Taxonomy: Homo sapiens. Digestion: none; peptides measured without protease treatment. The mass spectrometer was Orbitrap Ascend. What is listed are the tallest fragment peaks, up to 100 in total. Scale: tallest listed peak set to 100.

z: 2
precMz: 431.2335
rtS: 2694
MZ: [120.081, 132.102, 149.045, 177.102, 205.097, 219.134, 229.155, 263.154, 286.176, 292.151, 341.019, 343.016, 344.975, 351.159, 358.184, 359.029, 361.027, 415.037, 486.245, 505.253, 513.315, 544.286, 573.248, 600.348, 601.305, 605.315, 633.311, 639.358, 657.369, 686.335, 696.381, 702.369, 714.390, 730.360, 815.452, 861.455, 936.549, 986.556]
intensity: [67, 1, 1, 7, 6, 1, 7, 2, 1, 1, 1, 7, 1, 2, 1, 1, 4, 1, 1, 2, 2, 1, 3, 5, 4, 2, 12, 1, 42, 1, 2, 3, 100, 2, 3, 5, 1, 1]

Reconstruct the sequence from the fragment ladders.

The precursor at m/z 431.2335, charge 2+, has a neutral mass of 860.452 Da.

y ions: C-terminus first, starting mass water plus a proton (19.018):
y1 132.102: +113.084 = L/I
y2 229.155: +97.053 = P
y3 286.176: +57.021 = G
y5 513.315: +227.139 = possibly A + R, or L/I + N, or Q + V
y6 600.348: +87.033 = S
y7 657.369: +57.021 = G
y8 714.390: +57.021 = G
Delta mass, final y ion to intact peptide (MH+): 147.07 = F

b series read N-terminus first; origin at a proton (1.007):
b2 205.097: +204.090 = possibly F + G
b 505.253: +300.156 = a gap, not read here
b 633.311: +128.058 = possibly Q, or A + G
b 730.360: +97.049 = P
Difference between MH+ less water and the last b ion: 113.09 = L/I

Between the cleavages of b 505.253 and y 513.315, by the precursor mass: 156.10 = R
Between the cleavages of b 505.253 and y 286.176, by the precursor mass: 71.04 = A

FGGSRAGPL, calculated mass 860.450 Da, is the peptide that was matched. Note that the steps do not separate L from I.

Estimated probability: 99%
Marked peaks:
m/z 120.081: immonium F
m/z 132.102: y1
m/z 177.102: a2
m/z 205.097: b2
m/z 229.155: y2
m/z 286.176: y3
m/z 358.184: internal GGSR
m/z 505.253: b5
m/z 513.315: y5
m/z 600.348: y6
m/z 605.315: a7
m/z 633.311: b7
m/z 639.358: y7-H2O
m/z 657.369: y7
m/z 696.381: y8-H2O
m/z 702.369: a8
m/z 714.390: y8
m/z 730.360: b8
m/z 861.455: p